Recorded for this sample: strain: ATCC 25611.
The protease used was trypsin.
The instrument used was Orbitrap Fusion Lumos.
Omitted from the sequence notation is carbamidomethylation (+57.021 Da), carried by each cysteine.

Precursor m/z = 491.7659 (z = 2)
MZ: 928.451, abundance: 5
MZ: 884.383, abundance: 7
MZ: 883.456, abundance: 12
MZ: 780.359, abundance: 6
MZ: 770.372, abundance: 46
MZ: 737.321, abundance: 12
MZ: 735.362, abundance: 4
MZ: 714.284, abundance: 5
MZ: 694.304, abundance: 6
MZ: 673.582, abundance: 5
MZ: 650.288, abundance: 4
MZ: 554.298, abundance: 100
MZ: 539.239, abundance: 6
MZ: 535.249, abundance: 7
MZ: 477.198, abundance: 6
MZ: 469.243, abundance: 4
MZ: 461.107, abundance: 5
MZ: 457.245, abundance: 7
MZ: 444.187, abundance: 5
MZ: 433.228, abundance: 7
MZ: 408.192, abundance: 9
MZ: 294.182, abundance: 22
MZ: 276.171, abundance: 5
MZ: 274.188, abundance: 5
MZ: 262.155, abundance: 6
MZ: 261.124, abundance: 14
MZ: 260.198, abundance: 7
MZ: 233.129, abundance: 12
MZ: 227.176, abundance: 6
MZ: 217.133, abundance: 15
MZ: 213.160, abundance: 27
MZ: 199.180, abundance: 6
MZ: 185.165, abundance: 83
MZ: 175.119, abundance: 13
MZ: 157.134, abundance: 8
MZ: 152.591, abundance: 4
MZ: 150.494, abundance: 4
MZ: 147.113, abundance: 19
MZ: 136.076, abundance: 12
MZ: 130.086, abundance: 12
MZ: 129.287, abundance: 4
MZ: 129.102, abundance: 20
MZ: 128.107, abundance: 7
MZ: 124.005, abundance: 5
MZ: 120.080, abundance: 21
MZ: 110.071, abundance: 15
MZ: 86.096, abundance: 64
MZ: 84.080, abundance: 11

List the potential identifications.
#1 VLTDPYFK [99%]

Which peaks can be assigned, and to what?
554.298 y4
185.165 a2
86.096 Imm-L/I
770.372 y6
213.160 b2
294.182 y2
120.080 Imm-F
129.102 y1-H2O
147.113 y1
261.124 int. PY
130.086 y1-NH3
233.129 int. PY-CO
883.456 y7
136.076 Imm-Y
84.080 Imm-K-NH3
408.192 int. PYF
433.228 y7-H2O++
457.245 y3
477.198 int. TDPY
276.171 y2-H2O

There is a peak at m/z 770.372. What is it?
The peak at m/z 770.372 is assigned to y6, which represents the last 6 residues (TDPYFK), charge 1+.

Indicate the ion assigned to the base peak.
Peak at m/z 554.298, assigned y4: the last 4 residues (PYFK), charge 1+.

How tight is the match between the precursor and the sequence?
The computed m/z is 491.7658; the error is therefore +0.1 ppm.

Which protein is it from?
Uncharacterized protein (CTI18_05455, A0A2G8IBA3), residues 668 to 675; the same sequence is also encoded elsewhere (other genes: 13).